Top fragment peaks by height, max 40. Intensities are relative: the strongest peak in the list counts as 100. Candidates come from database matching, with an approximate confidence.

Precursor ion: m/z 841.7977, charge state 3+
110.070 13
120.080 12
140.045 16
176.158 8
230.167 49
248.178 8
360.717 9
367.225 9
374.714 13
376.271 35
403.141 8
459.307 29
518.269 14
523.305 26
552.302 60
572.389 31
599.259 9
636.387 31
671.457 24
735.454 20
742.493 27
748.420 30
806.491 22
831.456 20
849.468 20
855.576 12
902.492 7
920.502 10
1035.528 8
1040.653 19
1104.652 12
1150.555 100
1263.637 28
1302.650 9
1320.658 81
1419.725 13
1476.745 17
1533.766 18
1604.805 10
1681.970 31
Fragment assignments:
110.07: immonium H
230.17: intact tag
367.23: b1
374.71: b5 2+
376.27: y1
403.14: int. TADD
459.31: y2-CH4SO
518.27: b8 2+
523.31: y2
552.30: b3
572.39: y3-CH4SO
599.26: int. PVTADD
636.39: y3
671.46: y4-CH4SO
735.45: y4
742.49: y5-CH4SO
748.42: b5
806.49: y5
831.46: b6-H2O
849.47: b6
855.58: y6-CH4SO
902.49: b7-H2O
920.50: b7
1035.53: b8
1040.65: y9-CH4SO
1104.65: y9
1150.56: b9
1263.64: b10
1302.65: b11-H2O
1320.66: b11
1419.73: b12
1476.75: b13
1533.77: b14
1604.81: b15
Peptide matches:
* (tmt)-HGQPVTADDLGVGGALAVLM(ox)K(tmt) [0.99]
Chemical formula: C105[13C]8H189N27[15N]2O33S; Matched intensity: 91%; Bond coverage: 18 of 20; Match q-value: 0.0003; From protein: C-1-tetrahydrofolate synthase, cytoplasmic (NEMVEDRAFT_v1g158170, A7RG51); Position in protein: 597-617; Organism: Nematostella vectensis; Order not shown by the fragments: G2-Q3, P4-V5

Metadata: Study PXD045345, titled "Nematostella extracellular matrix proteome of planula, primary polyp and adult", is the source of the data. The sample was sourced from Nematostella vectensis. Sample details: material: decellularized mesoglea (extracellular matrix). Protein digestion was performed with trypsin. The instrument in this experiment was Q Exactive.